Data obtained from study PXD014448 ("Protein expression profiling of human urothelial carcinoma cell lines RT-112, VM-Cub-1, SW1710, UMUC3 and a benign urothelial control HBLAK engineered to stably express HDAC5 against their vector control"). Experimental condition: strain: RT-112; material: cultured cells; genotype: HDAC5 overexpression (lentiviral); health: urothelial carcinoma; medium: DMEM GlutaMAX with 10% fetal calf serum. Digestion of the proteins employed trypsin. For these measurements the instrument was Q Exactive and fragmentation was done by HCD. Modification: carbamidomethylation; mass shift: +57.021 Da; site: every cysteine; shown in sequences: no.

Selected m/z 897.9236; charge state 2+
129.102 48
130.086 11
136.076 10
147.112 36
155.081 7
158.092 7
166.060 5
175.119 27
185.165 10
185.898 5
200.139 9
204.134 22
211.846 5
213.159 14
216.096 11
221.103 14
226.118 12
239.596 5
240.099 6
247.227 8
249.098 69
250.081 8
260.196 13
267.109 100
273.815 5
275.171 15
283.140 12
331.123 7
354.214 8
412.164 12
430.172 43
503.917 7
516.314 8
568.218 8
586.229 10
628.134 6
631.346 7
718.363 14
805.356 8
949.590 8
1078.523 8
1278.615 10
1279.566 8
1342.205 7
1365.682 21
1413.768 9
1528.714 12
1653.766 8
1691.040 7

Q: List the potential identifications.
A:
  EHYSSLCSLSDQLAGK | confident

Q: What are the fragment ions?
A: y1 147.112, y2 204.134, y3 275.171, y5 516.314, y6 631.346, y7 718.363, y10 1078.523, y12 1278.615, y13 1365.682, y14 1528.714, b2 267.109, b3 430.172, y1-H2O 129.102, y1-NH3 130.086, b2-H2O 249.098, b3-H2O 412.164, b5-H2O 586.229, int SDQ 331.123, immonium Y 136.076